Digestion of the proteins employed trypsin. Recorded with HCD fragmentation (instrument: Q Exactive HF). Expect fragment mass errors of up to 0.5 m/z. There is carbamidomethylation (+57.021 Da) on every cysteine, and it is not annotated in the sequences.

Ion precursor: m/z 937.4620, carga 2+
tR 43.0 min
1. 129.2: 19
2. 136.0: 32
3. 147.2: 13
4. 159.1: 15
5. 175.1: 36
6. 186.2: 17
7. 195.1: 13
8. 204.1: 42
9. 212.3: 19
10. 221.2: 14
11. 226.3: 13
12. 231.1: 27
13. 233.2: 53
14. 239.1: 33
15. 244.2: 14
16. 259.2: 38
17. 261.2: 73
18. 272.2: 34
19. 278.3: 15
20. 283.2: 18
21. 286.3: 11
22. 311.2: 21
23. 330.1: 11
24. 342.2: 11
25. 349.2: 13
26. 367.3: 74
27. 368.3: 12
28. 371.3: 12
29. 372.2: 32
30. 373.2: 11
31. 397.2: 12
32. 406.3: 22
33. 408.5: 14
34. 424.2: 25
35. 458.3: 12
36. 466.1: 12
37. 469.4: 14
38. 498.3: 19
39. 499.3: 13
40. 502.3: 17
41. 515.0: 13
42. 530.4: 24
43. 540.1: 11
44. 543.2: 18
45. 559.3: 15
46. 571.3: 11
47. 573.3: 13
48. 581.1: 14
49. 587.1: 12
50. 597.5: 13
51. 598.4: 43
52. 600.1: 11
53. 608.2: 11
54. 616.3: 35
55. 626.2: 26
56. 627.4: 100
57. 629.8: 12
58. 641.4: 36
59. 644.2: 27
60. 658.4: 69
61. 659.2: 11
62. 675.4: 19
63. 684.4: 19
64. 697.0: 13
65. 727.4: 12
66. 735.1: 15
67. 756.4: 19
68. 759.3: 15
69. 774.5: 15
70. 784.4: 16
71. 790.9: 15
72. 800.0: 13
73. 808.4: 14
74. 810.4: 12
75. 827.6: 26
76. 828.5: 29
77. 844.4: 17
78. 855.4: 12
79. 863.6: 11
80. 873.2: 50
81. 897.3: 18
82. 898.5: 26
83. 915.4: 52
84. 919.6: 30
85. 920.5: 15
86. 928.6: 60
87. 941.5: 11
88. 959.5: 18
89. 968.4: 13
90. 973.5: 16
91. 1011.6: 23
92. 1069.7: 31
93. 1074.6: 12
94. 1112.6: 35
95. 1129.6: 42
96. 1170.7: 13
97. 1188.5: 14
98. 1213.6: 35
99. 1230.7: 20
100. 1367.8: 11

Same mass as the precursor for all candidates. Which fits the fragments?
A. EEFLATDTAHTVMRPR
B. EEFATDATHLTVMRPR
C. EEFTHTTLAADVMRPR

Answer C: EEFTHTTLAADVMRPR.

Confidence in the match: 0.99
Peak identities:
ion	m/z
y1	175.1
a2	231.1
b2	259.2
y2	272.2
b3	406.3
y8(2+)	458.3
y9(2+)	515.0
y4	559.3
a5 or y11(2+)	616.3
b5-H2O	626.2
y5-NH3	641.4
b5	644.2
y5	658.4
y5+i	659.2
y12(2+)	684.4
y6-NH3	756.4
y14(2+)	808.4
y7	844.4
y15(2+)	873.2
y8-NH3	898.5
y8	915.4
prec-H2O(2+)	928.6
b8	959.5
y10	1129.6
a11	1188.5
y11	1230.7
y12	1367.8